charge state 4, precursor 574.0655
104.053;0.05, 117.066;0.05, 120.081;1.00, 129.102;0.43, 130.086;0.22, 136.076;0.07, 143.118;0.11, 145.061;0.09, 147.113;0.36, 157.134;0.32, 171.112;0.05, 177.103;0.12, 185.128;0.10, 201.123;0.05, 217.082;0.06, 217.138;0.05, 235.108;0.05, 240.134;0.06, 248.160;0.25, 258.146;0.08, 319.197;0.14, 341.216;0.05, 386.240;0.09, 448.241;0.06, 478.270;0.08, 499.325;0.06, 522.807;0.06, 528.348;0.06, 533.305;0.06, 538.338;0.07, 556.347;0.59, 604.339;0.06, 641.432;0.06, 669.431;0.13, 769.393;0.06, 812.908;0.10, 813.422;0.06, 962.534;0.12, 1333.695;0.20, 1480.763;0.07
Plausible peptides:
* KSGLLGISGFSSDLRDIVEATK (99%)
PTMs: none
Chemical formula: C100H169N27O34
Monoisotopic mass: 2292.2325 Da
Precursor error: +0.2 ppm
Intensity explained: 80%
Bond coverage: 12 of 21
Protein: Acetate kinase (ackA, P37877)
Location: 269-290
Precursor neutral mass: 2292.233 Da
Annotated peaks: y1 +K 147.11 | y2 +T 248.16 | y3 +A 319.20 | y4 +E 448.24 | y9^2 522.81 | y12 +SSD 1333.70 | y13 +F 1480.76 | y14^2 +G 769.39 | y15^2 +S 812.91 | b4 386.24 | b5 +L 499.33 | b6 +G 556.35 | b7 +I 669.43 | y1-18 129.10 | y1-17 130.09 | b6-18 538.34 | a6 528.35 | a7 641.43 | int(SG-28) 117.07 | int(GL-28) 143.12 | int(SG) 145.06 | int(GL) 171.11 | int(IS) 201.12 | int(FS) 235.11 | int(SGL-18) 240.13 | int(SGL) 258.15 | int(GLLG) 341.22 | imm F 120.08

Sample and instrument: The analysed material came from Bacillus subtilis subsp. subtilis str. 168. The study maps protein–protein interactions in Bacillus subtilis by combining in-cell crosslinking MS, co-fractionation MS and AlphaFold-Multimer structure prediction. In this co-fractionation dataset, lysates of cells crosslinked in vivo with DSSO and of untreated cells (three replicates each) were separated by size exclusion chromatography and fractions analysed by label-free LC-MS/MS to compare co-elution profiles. Sample conditions: strain: 168. The proteins had been digested by trypsin. Run on Q Exactive.